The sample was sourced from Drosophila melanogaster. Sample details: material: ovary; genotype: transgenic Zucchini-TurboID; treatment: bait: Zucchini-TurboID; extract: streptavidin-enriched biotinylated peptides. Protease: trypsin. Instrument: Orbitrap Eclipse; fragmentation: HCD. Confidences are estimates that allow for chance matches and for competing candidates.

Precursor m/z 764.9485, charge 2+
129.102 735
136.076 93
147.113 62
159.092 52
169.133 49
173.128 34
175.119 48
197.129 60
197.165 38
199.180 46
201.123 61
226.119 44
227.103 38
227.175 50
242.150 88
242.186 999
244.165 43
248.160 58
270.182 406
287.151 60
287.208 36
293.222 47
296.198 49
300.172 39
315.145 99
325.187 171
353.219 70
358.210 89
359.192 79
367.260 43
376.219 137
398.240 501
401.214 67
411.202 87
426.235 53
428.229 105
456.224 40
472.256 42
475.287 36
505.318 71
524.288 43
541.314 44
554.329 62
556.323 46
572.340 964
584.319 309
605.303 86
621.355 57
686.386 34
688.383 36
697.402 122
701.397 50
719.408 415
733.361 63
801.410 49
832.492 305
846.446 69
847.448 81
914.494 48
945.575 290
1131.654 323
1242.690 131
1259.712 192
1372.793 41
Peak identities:
mz,ion
147.11,y1
248.16,y2
376.22,y3
475.29,y4
572.34,y5
719.41,y6
832.49,y7
945.58,y8
1131.65,y9
1259.71,y10
1372.79,y11
270.18,b2
398.24,b3
584.32,b4
697.40,b5
358.21,y3-H2O
359.19,y3-NH3
554.33,y5-H2O
701.40,y6-H2O
1242.69,y10-NH3
621.36,y10-H2O++
129.10,a1
242.19,a2
556.32,a4
169.13,internal PV-CO
197.13,internal PV
199.18,internal IL-CO
227.18,internal IL
242.15,internal LQ
287.15,internal QW-CO
300.17,internal WI
315.15,internal QW
325.19,internal PVQ
426.24,internal PVQT
428.23,internal LQW
472.26,internal FPVQ
541.31,internal LQWI
159.09,imm W
Peptide matches:
  (cam)-VLQWILFPVQTK, probability 0.90
Modifications: carbamidomethylation on the N-terminus | Elemental formula: C75H117N17O17 | Mass error: +0.7 ppm | Intensity explained: 84% | Protein match: Bifunctional lysine-specific demethylase and histidyl-hydroxylase NO66 (NO66, Q7K4H4) | Species: Drosophila melanogaster | Order taken from the database: none